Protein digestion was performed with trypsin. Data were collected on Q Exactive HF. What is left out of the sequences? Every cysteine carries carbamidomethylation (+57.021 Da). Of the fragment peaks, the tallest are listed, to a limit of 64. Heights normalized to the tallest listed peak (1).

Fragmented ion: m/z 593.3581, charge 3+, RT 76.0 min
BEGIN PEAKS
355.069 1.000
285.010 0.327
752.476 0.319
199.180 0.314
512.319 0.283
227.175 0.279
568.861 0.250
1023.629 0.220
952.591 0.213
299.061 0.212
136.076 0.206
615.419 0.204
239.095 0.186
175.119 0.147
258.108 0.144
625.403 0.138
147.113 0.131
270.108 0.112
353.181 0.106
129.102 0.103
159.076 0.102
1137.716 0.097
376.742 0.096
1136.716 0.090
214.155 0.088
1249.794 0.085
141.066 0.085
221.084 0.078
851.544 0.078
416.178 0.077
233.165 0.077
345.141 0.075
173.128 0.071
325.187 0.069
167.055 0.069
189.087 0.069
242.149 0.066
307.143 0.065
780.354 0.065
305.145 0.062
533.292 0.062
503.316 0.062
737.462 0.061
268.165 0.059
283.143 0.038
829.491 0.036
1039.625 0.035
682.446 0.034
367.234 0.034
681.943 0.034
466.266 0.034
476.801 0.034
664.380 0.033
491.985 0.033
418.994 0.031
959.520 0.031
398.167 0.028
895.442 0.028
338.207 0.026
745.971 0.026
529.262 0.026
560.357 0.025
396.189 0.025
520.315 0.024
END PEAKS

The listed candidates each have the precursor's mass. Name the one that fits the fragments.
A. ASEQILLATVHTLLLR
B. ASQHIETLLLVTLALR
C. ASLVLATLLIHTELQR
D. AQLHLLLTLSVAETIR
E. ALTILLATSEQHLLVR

Candidate A. b and y ions matched to peaks: 18 for A, 2 for B, 2 for C, 1 for D and 1 for E.

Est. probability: 0.99
Annotation: 141.07 b2-H2O; 159.08 b2; 175.12 y1; 270.11 b3-H2O; 345.14 internal-SEQ; 376.74 y6^2; 398.17 b4-H2O; 416.18 b4; 476.80 y8^2; 503.32 y9-H2O^2; 512.32 y9^2; 529.26 b5; 568.86 y10^2; 615.42 y5; 625.40 y11^2; 681.94 y12^2; 682.45 y12^2 M+1; 737.46 y13-NH3^2; 745.97 y13^2; 752.48 y6; 851.54 y7; 952.59 y8; 1023.63 y9; 1136.72 y10; 1137.72 y10 M+1; 1249.79 y11